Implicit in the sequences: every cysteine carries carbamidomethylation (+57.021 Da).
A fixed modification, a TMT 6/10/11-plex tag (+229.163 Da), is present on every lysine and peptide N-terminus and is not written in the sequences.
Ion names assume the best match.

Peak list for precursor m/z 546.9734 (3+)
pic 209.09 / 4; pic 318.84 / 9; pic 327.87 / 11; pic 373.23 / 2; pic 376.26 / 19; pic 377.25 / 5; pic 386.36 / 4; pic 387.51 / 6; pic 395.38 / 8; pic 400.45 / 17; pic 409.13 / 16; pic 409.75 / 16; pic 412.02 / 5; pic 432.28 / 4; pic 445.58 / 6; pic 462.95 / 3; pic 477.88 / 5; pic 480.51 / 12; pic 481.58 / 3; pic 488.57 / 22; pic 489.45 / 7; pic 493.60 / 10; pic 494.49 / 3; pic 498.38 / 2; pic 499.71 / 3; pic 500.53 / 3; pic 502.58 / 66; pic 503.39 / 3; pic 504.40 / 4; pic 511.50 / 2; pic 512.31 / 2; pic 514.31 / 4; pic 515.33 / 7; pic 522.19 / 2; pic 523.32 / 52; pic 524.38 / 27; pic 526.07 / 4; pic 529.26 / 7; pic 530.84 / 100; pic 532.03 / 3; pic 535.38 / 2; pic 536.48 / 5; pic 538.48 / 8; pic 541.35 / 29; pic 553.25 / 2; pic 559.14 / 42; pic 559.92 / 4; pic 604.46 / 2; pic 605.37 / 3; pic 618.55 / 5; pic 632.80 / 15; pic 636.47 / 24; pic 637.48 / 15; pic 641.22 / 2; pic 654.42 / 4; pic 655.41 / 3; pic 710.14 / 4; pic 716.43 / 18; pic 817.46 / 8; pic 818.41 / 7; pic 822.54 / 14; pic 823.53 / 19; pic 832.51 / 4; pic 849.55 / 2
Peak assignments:
b6^2	502.58
y2	523.32
b7^2	559.14
prec-18^3	541.35
y3	636.47
y1	376.26
b5-18^2	400.45
b8^2	632.80
y4	822.54
b4^2	327.87
y5^2 or b6-18^2	493.60
b4-18^2 or y3^2	318.84
b5	817.46
y1 M+1	377.25
b4	654.42
b3	553.25
Match: EGHTYWLFK (99%)
Molecular formula: C74[13C]8H117N15[15N]2O18
Calculated mass: 1637.8972 Da
Precursor error: +0.7 ppm
Matched intensity: 45%
Bonds covered: 6 of 8
Protein: Erythroid differentiation-related factor 1 (EDRF1, Q3B7T1)
Observed mass: 1637.898 Da

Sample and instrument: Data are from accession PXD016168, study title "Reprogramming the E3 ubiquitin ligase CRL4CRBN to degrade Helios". The material is from Homo sapiens. The sample: run type: fraction series; strain: Jurkat; material: cells; health: T-cell acute lymphoblastic leukemia cell line; time: 4 hours; tmt channels: vehicle (DMSO) x3, ALV1 1 µM, ALV2 1 µM; fraction: 8. Proteins were subjected to digestion with trypsin. For these measurements the instrument was Orbitrap Fusion Lumos and fragmentation was done by CID. Fragment masses are of low resolution, good to about 0.5 m/z.